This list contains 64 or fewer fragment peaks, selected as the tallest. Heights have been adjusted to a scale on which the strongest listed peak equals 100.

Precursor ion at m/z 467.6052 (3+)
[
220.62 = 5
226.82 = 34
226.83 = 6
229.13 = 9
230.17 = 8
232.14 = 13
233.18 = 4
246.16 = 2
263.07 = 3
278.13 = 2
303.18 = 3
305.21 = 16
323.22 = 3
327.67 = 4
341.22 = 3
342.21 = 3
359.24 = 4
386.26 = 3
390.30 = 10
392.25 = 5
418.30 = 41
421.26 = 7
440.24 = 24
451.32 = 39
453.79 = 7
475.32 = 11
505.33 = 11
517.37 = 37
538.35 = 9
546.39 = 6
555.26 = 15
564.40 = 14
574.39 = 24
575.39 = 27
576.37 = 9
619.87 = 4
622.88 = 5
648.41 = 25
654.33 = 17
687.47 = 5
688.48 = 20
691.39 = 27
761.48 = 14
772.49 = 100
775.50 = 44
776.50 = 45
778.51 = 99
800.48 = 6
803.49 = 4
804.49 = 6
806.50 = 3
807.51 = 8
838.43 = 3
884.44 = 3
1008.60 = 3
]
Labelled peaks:
220.62,y(3)++
278.13,y(4)++
303.18,y(2)
305.21,cleaved tag
327.67,y(5)++
390.30,a(1)
418.30,b(1)
440.24,y(3)
517.37,b(2)
555.26,y(4)
648.41,b(3)
654.33,y(5)
884.44,y(7)
Ranked matches:
1) [+304.2071]-LVMVVDHQR [99%]
Modifications: a TMTpro tag on the N-terminus | Calculated mass: 1399.7930 Da | Error: +0.5 ppm | Bonds covered: 7 of 8 | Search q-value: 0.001 | Observed mass: 1399.794 Da | Cleavage: one end was not made by the enzyme

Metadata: Protein digestion was performed with trypsin. The spectra were recorded on Orbitrap Fusion Lumos.